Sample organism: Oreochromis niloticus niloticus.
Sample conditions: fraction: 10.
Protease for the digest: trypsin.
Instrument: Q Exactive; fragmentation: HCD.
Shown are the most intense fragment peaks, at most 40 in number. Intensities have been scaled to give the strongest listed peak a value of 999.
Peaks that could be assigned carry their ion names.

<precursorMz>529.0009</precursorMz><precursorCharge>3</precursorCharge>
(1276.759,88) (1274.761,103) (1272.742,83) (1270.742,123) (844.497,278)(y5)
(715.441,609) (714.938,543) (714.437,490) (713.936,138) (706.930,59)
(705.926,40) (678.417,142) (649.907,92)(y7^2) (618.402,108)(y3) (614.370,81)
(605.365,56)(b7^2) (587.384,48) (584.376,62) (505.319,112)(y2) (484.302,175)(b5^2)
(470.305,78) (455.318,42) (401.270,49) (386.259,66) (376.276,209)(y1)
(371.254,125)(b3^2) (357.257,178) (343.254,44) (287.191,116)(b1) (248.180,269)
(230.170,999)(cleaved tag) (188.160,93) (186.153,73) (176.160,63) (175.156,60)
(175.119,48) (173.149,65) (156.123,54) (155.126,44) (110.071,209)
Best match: [TMT6plex]-GPK[TMT6plex]PEIEK[TMT6plex] [0.99]
Theoretical neutral mass: 1583.9855 Da | Error: -2.9 ppm | Matched intensity: 36% | Protein match: Anion exchange protein (SLC4A1, I3IWJ6) | Position in protein: 757-764 | Organism: Oreochromis niloticus | Observed mass: 1583.981 Da